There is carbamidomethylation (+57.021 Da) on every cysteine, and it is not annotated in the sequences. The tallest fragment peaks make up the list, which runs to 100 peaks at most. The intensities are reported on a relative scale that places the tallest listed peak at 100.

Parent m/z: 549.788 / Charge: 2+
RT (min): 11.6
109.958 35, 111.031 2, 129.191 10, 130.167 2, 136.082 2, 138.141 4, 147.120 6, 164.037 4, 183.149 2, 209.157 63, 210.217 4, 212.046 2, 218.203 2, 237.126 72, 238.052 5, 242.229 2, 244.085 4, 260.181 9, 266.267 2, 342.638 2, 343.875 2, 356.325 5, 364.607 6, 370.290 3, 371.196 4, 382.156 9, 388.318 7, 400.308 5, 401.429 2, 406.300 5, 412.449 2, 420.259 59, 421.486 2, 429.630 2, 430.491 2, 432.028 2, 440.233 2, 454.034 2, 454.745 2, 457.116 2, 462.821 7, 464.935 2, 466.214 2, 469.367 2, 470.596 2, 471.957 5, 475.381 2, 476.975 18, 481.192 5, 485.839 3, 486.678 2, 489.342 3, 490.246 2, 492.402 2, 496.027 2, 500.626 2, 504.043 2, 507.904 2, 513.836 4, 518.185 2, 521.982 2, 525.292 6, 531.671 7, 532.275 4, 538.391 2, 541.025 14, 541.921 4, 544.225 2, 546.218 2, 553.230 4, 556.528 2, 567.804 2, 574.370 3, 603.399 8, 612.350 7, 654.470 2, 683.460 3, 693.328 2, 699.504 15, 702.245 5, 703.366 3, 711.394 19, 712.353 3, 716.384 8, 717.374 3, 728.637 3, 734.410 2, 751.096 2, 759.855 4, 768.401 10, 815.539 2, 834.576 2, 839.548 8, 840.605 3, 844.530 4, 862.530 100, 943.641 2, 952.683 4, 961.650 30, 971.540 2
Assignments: y_5 612.350
Leading candidate: HVYSSHQLK, probability 60%; alternatively none of these, probability 40%

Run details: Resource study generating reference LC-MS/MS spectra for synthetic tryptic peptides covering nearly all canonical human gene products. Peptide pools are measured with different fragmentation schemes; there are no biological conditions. Conditions of this sample: run type: standard. The peptide ions were fragmented by HCD. Sample: chemically synthesised peptides.